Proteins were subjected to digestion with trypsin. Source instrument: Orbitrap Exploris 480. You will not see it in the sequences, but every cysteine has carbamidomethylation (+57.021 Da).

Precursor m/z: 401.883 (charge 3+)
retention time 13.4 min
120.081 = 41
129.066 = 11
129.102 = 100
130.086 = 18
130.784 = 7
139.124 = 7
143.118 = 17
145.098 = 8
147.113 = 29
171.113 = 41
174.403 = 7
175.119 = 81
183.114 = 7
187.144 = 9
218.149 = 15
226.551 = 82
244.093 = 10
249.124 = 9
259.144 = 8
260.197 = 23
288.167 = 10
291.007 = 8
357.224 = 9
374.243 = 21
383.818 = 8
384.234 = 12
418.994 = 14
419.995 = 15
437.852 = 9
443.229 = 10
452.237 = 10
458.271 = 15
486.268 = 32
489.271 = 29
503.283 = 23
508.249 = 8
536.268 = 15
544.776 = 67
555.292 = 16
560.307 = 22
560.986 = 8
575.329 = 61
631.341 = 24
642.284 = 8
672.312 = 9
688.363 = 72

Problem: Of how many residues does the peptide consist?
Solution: Number of residues: 11.

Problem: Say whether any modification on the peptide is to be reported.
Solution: No, none to report.

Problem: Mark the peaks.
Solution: 129.102 is y1-H2O; 130.086 is y1-NH3; 147.113 is y1; 260.197 is y2; 357.224 is b3; 458.271 is a4; 486.268 is b4; 503.283 is y5; 555.292 is b5-H2O; 631.341 is y6

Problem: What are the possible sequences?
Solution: RLSESQGADLK
Estimated confidence: 99%
Also possible: n/a

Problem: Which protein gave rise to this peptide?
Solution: Dihydroxyacetone kinase (FOMPIDRAFT_1023465, S8FHL0, Fomitopsis schrenkii), residues 531 to 541.